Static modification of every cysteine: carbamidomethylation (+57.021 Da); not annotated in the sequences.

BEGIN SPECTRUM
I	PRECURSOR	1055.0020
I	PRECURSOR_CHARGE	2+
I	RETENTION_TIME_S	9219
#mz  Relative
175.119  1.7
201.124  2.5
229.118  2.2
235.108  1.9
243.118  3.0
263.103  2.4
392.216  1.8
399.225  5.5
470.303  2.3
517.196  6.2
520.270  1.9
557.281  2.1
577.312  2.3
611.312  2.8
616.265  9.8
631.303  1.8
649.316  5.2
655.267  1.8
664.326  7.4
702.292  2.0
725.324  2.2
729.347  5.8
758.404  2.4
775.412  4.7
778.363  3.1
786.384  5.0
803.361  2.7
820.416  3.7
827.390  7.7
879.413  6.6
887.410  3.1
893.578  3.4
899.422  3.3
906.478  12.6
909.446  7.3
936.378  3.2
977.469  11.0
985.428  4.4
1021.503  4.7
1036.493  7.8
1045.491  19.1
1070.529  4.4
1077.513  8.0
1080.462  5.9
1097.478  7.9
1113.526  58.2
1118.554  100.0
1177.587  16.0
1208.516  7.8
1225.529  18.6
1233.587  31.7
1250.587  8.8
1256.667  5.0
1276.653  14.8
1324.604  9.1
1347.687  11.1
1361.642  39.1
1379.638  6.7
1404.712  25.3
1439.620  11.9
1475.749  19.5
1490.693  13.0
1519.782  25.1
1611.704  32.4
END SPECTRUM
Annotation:
| m/z | ion |
|---|---|
| 1611.704 | y14 |
| 1225.529 | y10 |
| 1439.620 | y12 |
| 1324.604 | y11 |
| 1097.478 | y9 |
| 1208.516 | y10-NH3 |
| 879.413 | y8 |
| 1080.462 | y9-NH3 |
| 399.225 | b4 |
| 649.316 | y6 |
| 778.363 | y7 |
| 201.124 | a2 |
| 229.118 | b2 |
| 520.270 | y5 |
| 392.216 | y4 |
| 631.303 | y6-H2O |
Interpretation: DILGVTADVQW[Dioxidation]TEEQSSAK
Confidence: probable
Formula: C89H141N23O36 | Monoisotopic mass: 2107.9910 Da | Explained intensity: 19% | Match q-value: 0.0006 | Source protein: SAG-related sequence protein SRS40D (BN1205_065640, V4ZJH8) | Neutral mass: 2107.989 Da

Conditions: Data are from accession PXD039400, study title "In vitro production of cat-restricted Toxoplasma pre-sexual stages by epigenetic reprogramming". The study's record names Homo sapiens and Toxoplasma gondii RH. Conditions of this sample: strain: RH AP2XII-1 mAID / AP2XI-2 mAID; material: infected human foreskin fibroblast cells; genotype: AP2XII-1 and AP2XI-2 conditional double knockdown (auxin-inducible degron); treatment: indole-3-acetic acid (AP2 depletion); time: 48 h; medium: DMEM with 10% fetal bovine serum. Proteins were subjected to digestion with trypsin. Run on Q Exactive HF.